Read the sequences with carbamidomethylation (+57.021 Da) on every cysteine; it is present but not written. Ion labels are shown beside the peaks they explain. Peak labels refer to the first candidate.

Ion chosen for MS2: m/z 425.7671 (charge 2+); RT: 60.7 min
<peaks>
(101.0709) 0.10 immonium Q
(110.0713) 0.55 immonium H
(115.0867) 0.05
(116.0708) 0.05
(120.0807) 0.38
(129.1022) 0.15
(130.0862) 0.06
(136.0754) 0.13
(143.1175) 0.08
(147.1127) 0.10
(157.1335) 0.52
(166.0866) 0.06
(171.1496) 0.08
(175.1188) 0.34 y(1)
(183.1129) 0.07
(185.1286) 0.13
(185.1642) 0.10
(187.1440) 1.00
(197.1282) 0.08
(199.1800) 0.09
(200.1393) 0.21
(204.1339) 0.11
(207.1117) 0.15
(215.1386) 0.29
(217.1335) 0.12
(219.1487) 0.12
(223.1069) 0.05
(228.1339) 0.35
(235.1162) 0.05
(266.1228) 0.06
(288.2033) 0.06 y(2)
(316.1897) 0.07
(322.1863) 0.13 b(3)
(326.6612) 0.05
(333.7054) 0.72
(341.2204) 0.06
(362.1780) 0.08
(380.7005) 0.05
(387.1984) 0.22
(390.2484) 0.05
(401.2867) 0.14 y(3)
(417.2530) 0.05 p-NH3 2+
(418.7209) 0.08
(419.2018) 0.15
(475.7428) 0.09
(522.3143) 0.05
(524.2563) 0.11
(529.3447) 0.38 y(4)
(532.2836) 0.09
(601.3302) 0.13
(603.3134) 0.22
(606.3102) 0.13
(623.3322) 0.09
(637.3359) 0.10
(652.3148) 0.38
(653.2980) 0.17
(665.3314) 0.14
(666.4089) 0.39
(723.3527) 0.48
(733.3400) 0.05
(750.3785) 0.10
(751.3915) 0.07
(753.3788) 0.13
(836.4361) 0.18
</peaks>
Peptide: HALQLLR - 0.90
Elemental formula: C38H67N13O9; Precursor mass error: +1.4 ppm; Explained intensity: 16%; Backbone bonds with an ion: 4 of 6; Neutral mass: 849.520 Da; Residues whose order the peaks leave open: H1-L3
Another precursor seems to contribute: TLINLAGAHPDR (3+), giving 215.1386 b(2), 387.1984 y(3), 524.2563 y(4), 652.3148 y(6), 723.3527 y(7), 836.4361 y(8)

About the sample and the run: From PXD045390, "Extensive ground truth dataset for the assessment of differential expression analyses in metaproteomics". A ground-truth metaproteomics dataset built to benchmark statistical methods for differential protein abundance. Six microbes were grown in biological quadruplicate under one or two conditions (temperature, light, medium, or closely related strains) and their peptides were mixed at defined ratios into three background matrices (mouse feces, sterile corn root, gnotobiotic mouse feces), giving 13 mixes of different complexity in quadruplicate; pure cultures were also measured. Peptides were generated by digestion with trypsin. MS/MS on Orbitrap Exploris 480, fragmentation by HCD.